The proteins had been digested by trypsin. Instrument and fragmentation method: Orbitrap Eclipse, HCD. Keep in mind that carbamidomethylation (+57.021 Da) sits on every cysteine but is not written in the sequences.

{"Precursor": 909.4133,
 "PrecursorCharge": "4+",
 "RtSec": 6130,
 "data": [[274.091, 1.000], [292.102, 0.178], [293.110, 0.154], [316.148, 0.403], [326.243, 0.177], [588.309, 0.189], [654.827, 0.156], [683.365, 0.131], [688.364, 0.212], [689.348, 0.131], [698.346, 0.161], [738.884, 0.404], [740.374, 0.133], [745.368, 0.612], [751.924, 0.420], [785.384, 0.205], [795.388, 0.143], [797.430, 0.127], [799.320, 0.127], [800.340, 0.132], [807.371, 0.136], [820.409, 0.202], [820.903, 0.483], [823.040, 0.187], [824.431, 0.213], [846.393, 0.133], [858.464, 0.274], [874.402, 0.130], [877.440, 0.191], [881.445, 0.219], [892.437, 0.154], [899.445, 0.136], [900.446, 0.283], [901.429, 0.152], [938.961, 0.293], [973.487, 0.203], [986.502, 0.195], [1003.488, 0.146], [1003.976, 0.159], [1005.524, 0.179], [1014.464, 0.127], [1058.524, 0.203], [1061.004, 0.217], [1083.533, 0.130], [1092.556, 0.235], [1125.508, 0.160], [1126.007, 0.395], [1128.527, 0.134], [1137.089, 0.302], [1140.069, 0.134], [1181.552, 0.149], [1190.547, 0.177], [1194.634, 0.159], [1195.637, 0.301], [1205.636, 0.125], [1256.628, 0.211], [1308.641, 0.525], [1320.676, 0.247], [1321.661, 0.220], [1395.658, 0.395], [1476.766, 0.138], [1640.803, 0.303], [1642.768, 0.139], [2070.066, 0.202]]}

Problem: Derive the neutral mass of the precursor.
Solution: 3633.624 Da; that is (m/z − 1.00728) times 4.

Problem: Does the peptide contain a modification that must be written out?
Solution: No modification to report.

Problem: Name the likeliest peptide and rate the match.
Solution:
#1 ISEKPGASEDNQEEDEDDGLGVDLSFIGSHAFAR	confident

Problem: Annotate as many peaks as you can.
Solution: y6 688.364 | y7 +G 745.368 | y8 +I 858.464 | y9 +F 1005.524 | y10 +S 1092.556 | y11 +L 1205.636 | y12 +D 1320.676 | y14 +GV 1476.766 | y14²⁺ 738.884 | y17²⁺ +DGL 881.445 | y18²⁺ +D 938.961 | y19²⁺ +E 1003.488 | y20²⁺ +D 1061.004 | y21²⁺ +E 1125.508 | y24³⁺ +NQE 874.402 | b7 683.365 | b9 +SE 899.445 | b10 +D 1014.464 | b11 +N 1128.527 | int. DLS 316.148 | y21²⁺ 13C 1126.007